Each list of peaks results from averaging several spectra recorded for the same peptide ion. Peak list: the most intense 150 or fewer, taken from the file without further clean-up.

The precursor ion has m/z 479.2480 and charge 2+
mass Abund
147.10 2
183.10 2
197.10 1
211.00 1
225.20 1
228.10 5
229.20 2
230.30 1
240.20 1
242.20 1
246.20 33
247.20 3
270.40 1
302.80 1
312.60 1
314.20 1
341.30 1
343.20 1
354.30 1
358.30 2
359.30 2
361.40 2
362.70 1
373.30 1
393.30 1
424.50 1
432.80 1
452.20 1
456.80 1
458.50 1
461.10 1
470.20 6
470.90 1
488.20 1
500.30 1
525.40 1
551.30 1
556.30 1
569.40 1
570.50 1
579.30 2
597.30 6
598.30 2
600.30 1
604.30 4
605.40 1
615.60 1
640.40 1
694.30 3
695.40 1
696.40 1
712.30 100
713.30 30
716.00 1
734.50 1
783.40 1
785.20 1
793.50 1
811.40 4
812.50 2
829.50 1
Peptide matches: {"Q(pyro)LEKDDVK": 0.99}
Modified residues: cyclisation to pyroglutamate on Q1
Formula: C41H68N10O16
Theoretical neutral mass: 956.4815 Da
Share of listed intensity explained: 86%
Source protein: DNA-directed RNA polymerase subunit beta (rpoB, P0A8V2)
Stretches of unproven order: Q1-E3, K4-D5
Marked peaks:
- y1+, 147.10
- y2-H2O+, 228.10
- y2+, 246.20
- y3+, 361.40
- precursor-H2O++, 470.20
- b5+, 597.30
- b5+ 13C, 598.30
- y5+, 604.30
- y5+ 13C, 605.40
- b6-H2O+, 694.30
- b6-H2O+ 13C, 695.40
- b6+, 712.30
- b6+ 13C, 713.30
- b7+, 811.40
- b7+ 13C, 812.50

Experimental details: Sampled organism(s): Escherichia coli. The technique used to fragment the peptides was CID. Expect fragment mass errors of up to 0.5 m/z.